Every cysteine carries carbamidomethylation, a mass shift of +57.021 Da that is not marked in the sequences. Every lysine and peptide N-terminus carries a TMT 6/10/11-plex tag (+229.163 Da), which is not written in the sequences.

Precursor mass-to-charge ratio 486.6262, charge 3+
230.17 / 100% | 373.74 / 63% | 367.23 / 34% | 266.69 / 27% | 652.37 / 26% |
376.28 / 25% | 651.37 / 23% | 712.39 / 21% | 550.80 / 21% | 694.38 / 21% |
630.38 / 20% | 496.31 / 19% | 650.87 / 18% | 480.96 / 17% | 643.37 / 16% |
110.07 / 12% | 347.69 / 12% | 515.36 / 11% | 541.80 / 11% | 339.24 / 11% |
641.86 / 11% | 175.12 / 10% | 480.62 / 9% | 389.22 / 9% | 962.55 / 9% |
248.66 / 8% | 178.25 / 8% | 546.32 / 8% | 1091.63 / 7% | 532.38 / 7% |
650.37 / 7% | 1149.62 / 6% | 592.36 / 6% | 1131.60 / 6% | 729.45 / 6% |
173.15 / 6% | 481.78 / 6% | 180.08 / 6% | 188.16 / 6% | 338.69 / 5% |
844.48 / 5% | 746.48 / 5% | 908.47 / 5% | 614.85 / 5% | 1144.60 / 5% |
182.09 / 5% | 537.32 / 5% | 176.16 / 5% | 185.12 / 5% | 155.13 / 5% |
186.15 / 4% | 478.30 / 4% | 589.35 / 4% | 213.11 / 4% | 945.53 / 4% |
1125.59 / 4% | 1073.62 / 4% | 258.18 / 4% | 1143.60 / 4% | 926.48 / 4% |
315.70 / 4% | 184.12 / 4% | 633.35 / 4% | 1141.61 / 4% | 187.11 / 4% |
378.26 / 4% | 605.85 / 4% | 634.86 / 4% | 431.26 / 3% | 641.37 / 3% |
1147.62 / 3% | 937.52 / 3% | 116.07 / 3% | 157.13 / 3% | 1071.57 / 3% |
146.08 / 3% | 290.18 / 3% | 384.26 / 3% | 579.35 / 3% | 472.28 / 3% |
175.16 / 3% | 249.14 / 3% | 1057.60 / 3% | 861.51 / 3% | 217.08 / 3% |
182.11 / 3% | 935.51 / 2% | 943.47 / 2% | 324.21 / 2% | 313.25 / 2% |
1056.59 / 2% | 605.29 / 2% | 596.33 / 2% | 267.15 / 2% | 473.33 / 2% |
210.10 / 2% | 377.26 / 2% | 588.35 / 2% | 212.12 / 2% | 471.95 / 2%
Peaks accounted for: none
Ranked matches: unassigned
Precursor neutral mass: 1456.857 Da

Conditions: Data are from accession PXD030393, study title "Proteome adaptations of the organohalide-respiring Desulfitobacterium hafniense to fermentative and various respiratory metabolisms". The sample was obtained from Desulfitobacterium hafniense DCB-2. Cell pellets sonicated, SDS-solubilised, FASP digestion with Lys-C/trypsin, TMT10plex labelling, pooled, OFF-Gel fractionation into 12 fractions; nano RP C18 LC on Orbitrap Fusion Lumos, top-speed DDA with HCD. Conditions of this sample: strain: DCB-2; material: cells; extract: OFF-Gel peptide fraction; fraction: 09. The protease used was trypsin. The peptide ions were fragmented by HCD; the mass spectrometer was Orbitrap Fusion Lumos.